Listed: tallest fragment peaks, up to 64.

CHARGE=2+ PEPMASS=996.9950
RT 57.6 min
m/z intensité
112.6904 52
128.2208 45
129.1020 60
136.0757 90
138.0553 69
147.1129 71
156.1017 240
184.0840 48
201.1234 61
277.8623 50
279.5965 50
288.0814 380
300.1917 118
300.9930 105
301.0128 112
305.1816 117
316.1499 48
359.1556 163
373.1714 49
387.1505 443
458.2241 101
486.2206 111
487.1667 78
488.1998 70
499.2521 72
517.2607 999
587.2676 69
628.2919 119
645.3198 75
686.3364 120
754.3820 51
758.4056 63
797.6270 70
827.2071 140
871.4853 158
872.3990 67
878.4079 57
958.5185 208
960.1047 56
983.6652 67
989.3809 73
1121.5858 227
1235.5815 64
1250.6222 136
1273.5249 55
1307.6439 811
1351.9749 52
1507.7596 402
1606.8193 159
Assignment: DGDVVK[+72.0211]GEYSLIQPDGTK
Reliability: 45%
Could also be: DGDVVK[+72.0211]GEYSLLQPDGTK - 45%
The I/L forms fit the peaks equally well.
Measured neutral mass: 1991.975 Da
Ions assigned under the best match: 147.1129 [y1] | 305.1816 [y3] | 517.2607 [y5] | 645.3198 [y6] | 758.4056 [y7] | 871.4853 [y8] | 958.5185 [y9] | 1121.5858 [y10] | 1250.6222 [y11] | 1307.6439 [y12] | 1507.7596 [y13] | 754.3820 [y13 2+] | 1606.8193 [y14] | 288.0814 [b3] | 387.1505 [b4] | 486.2206 [b5] | 686.3364 [b6] | 872.3990 [b8] | 1235.5815 [b11] | 129.1020 [y1-H2O] | 499.2521 [y5-H2O] | 628.2919 [y6-NH3] | 359.1556 [a4] | 458.2241 [a5] | 201.1234 [SL internal] | 300.1917 [VK[+72.0211] internal] | 136.0757 [imm(Y)]

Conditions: Sampled organism(s): Frankliniella sp. BIOUG14947-G11. Sample details: material: whole insect; extract: anti-lactyllysine immunoaffinity enrichment. The digestion used trypsin. MS/MS on Q Exactive HF, fragmentation by HCD.